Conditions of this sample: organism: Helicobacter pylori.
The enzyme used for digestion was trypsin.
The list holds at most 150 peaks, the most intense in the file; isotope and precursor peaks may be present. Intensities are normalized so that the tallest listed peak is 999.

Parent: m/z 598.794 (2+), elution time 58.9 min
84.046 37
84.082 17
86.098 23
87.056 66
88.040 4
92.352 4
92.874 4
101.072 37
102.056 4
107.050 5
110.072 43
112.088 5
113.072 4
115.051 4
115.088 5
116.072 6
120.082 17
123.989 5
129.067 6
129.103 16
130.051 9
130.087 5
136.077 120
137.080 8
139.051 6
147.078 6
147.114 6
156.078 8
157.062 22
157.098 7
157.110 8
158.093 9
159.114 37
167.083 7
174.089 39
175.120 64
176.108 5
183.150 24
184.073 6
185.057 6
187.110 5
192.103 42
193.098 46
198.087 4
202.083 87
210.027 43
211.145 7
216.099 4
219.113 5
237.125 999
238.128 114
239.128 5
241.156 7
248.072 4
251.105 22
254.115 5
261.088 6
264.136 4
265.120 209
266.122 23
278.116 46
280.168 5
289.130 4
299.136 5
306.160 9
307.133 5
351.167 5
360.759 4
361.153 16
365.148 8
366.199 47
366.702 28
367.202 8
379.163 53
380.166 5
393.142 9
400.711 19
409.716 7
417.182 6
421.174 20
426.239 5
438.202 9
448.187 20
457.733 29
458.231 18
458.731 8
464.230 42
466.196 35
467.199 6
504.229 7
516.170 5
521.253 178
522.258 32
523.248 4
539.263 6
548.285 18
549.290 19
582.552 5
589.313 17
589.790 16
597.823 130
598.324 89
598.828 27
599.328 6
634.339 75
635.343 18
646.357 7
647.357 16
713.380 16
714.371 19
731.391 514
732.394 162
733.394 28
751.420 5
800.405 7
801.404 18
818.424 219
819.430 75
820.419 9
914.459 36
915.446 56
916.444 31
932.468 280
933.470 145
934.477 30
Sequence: TYNSPLGGTMR
Match probability: 90%
Molecular formula: C50H81N15O17S
Calculated mass: 1195.5656 Da
Backbone bonds with an ion: 8 of 10
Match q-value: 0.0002
Protein: CTP synthase (pyrG, O25116)
Observed mass: 1195.573 Da
Marked peaks: y1 at 175.120; y2 at 306.160; y4 at 464.230; y5 at 521.253; y6 at 634.339; y7 at 731.391; y7(2+) at 366.199; y8 at 818.424; y8(2+) at 409.716; y9 at 932.468; b2 at 265.120; b3 at 379.163; b4 at 466.196; y1-18 at 157.110; y1-17 at 158.093; y5-17 at 504.229; y7-18 at 713.380; y7-17 at 714.371; y8-18 at 800.405; y8-17 at 801.404; y8-18(2+) at 400.711; y9-18 at 914.459; y9-17 at 915.446; y9-18(2+) at 457.733; y10-18(2+) at 539.263; b3-18 at 361.153; b4-18 at 448.187; a2 at 237.125; a3 at 351.167; a4 at 438.202; parent-18(2+) at 589.790; int GG at 115.051; int NS-28 at 174.089; int PL-28 at 183.150; int NS-18 at 184.073; int GGT-18 at 198.087; int NS at 202.083; int PL at 211.145; int GGT at 216.099; int YN at 278.116; int NSP at 299.136; int YNS at 365.148; int PLGGT at 426.239; immonium L/I at 86.098; immonium N at 87.056; immonium R-17 at 112.088; immonium Y at 136.077; immonium Y M+1 at 137.080; a2 M+1 at 238.128; b2 M+1 at 266.122; y7(2+) M+1 at 366.702; y7(2+) M+2 at 367.202; b3 M+1 at 380.166; y9-18(2+) M+1 at 458.231; y9-18(2+) M+2 at 458.731; b4 M+1 at 467.199; y5 M+1 at 522.258; y6 M+1 at 635.343; y7 M+1 at 732.394; y7 M+2 at 733.394; y8 M+1 at 819.430; y9-17 M+1 at 916.444; y9 M+1 at 933.470; y9 M+2 at 934.477